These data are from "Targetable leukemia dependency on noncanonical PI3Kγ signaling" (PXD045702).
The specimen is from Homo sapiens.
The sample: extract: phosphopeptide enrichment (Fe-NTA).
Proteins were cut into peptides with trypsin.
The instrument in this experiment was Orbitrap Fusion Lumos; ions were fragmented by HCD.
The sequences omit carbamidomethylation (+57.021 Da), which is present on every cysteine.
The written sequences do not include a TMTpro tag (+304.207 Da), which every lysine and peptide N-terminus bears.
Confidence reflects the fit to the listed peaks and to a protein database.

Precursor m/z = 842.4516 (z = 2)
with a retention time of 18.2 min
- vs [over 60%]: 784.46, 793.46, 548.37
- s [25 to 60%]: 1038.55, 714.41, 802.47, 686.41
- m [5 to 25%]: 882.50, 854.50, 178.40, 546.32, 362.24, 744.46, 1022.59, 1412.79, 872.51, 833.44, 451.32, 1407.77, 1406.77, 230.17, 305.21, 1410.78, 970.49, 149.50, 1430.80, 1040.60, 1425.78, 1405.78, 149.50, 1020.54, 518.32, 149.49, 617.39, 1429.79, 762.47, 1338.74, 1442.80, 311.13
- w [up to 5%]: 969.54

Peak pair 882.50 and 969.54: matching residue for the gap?
The residue mass of serine (S) is 87.03, which matches the gap of 87.04.

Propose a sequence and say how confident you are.
GPSPAPASS(ph)PK
Posterior probability: 99%
Other candidates: none close

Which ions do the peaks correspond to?
m/z 793.46: precursor-H3PO4^2+
m/z 548.37: y2
m/z 1038.55: b9-H3PO4
m/z 714.41: b5
m/z 686.41: a5
m/z 882.50: b7
m/z 854.50: a7
m/z 546.32: b3
m/z 362.24: b1
m/z 872.51: y6-H3PO4
m/z 833.44: precursor-H2O^2+
m/z 451.32: y1
m/z 305.21: whole tag
m/z 970.49: y6
m/z 1040.60: y8-H3PO4
m/z 518.32: a3
m/z 617.39: y3-H3PO4
m/z 969.54: b8